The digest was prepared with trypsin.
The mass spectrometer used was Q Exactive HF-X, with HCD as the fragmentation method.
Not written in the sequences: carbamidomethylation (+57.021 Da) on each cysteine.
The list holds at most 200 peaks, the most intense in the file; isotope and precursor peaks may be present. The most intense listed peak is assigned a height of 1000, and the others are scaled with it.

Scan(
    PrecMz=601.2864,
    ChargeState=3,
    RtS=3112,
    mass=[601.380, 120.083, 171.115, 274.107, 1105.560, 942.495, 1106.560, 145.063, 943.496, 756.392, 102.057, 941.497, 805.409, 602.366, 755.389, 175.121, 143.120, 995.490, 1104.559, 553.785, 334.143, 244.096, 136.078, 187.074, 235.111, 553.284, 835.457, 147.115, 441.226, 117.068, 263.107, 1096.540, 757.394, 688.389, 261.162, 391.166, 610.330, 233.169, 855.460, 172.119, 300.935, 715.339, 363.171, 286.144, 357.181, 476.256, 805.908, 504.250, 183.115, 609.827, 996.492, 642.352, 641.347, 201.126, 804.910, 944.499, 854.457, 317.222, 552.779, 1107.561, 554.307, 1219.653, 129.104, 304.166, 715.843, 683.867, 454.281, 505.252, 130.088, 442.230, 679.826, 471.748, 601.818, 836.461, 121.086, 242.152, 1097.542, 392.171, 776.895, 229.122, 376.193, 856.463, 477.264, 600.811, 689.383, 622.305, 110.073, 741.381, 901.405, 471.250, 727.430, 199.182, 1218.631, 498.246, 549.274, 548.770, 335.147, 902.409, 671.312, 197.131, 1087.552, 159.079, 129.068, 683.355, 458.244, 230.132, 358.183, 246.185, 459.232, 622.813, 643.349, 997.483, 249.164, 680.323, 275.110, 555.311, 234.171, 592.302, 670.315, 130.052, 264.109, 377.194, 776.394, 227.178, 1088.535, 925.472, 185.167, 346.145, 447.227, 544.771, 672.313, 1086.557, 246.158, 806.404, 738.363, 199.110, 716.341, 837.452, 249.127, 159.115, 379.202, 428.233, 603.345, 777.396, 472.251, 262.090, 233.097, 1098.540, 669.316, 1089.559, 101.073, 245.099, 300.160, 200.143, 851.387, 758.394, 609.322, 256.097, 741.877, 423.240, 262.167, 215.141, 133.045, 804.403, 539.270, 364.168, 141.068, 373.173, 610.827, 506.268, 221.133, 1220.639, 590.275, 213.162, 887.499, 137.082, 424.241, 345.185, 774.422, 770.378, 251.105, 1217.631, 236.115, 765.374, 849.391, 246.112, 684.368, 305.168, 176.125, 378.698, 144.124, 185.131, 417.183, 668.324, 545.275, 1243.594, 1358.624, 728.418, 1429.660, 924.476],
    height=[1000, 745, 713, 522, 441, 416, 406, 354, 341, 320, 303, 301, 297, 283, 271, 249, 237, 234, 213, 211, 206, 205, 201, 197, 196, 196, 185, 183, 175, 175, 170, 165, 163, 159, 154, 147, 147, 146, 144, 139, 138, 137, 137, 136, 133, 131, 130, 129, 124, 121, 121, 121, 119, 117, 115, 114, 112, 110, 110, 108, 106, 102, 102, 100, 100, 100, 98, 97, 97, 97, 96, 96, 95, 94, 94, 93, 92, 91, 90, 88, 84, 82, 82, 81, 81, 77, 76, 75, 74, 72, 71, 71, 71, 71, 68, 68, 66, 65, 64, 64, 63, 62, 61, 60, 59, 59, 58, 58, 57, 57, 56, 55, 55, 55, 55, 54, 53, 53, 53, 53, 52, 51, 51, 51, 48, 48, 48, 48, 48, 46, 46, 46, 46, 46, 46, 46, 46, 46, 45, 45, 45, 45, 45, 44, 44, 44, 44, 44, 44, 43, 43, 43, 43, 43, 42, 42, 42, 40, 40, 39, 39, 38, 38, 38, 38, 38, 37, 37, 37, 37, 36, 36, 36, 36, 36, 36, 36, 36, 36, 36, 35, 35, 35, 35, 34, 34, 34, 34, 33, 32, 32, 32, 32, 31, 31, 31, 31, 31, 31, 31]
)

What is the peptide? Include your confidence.
- SGEVADFTCFSFHAVK, 99%

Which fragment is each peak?
102.057: immonium E | 110.073: immonium H | 117.068: a2 | 120.083: immonium F | 121.086: immonium F isotope | 129.104: y1-H2O | 130.088: y1-NH3 | 133.045: immonium C(cam) | 145.063: b2 | 147.115: y1 | 159.115: y3 2+ | 246.112: a3 | 246.185: y2 | 256.097: b3-H2O | 274.107: b3 | 275.110: b3 isotope | 286.144: internal GEV | 300.160: internal EVA | 317.222: y3 | 334.143: internal ADF | 335.147: internal ADF isotope | 357.181: internal GEVA | 358.183: internal GEVA isotope | 373.173: b4 | 454.281: y4 | 498.246: y8 2+ | 548.770: y9 2+ | 549.274: y9 2+ isotope | 622.305: y10 2+ | 671.312: y11-NH3 2+ | 679.826: y11 2+ | 680.323: y11 2+ isotope | 688.389: y6 | 715.339: y12 2+ | 715.843: y12 2+ isotope | 716.341: y12 2+ 2nd isotope | 835.457: y7 | 836.461: y7 isotope | 849.391: y15-NH3 2+ | 995.490: y8 | 996.492: y8 isotope | 1096.540: y9 | 1097.542: y9 isotope | 1098.540: y9 2nd isotope | 1243.594: y10 | 1358.624: y11 | 1429.660: y12